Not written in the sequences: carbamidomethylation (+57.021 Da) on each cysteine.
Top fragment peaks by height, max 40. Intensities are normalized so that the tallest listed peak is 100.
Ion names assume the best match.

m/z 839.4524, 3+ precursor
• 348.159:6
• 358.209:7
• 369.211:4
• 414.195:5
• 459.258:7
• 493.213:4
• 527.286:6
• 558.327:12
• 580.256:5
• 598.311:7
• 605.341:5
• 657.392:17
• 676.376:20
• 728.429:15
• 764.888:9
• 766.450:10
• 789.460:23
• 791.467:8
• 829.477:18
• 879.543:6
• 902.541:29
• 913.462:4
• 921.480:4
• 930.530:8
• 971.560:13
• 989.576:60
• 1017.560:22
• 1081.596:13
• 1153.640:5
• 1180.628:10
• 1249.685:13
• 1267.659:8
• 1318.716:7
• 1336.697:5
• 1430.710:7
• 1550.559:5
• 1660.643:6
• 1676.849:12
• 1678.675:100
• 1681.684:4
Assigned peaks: 358.209 y3 | 459.258 y4 | 558.327 y5 | 657.392 y6 | 728.429 y7 | 829.477 y8 | 930.530 y9 | 1017.560 y10 | 1180.628 y11 | 1267.659 y12 | 1430.710 y13 | 605.341 b5 | 676.376 b6 | 789.460 b7 | 902.541 b8 | 989.576 b9 | 1249.685 b11 | 971.560 b9-H2O | 1318.716 b12-H2O | 921.480 b17-H2O²⁺
Putative IDs:
1. RYTIAALLSPYSYSTTAVVTNPK, 0.99
Chemical formula: C115H182N28O35
Explained intensity: 58%
Organism: Homo sapiens
Residues the ladder does not order: R1-A5, N21-K23

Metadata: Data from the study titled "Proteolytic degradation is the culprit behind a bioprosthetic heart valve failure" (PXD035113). Taxon: Homo sapiens. Enzymatic digestion was performed using trypsin. Which instrument? maXis.